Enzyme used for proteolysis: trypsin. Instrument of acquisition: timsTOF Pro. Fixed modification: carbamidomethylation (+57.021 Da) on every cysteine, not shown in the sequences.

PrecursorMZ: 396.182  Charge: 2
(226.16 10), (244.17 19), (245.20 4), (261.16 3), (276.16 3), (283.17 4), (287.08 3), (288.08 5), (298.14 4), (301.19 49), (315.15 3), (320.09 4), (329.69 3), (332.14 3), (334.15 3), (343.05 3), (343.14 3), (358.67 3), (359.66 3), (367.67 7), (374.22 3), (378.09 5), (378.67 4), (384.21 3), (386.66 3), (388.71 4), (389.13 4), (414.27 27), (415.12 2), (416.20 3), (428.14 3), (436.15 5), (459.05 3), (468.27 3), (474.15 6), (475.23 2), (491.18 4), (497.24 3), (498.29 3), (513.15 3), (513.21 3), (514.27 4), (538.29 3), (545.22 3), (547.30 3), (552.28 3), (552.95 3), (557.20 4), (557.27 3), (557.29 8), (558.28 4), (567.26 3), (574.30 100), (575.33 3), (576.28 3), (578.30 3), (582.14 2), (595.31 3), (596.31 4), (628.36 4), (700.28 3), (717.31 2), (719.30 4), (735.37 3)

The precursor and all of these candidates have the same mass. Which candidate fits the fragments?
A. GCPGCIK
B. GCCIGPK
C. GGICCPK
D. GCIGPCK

Answer: B, GCCIGPK. b and y ion matches: 2 for A, 7 for B, 2 for C and 2 for D.

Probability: 99%
Ion assignments: y2 244.17, y3 301.19, y4 414.27, y5 574.30, y6²⁺ 367.67, b3 378.09, b4 491.18, y2-H2O 226.16, y5-NH3 557.27, y6-NH3 717.31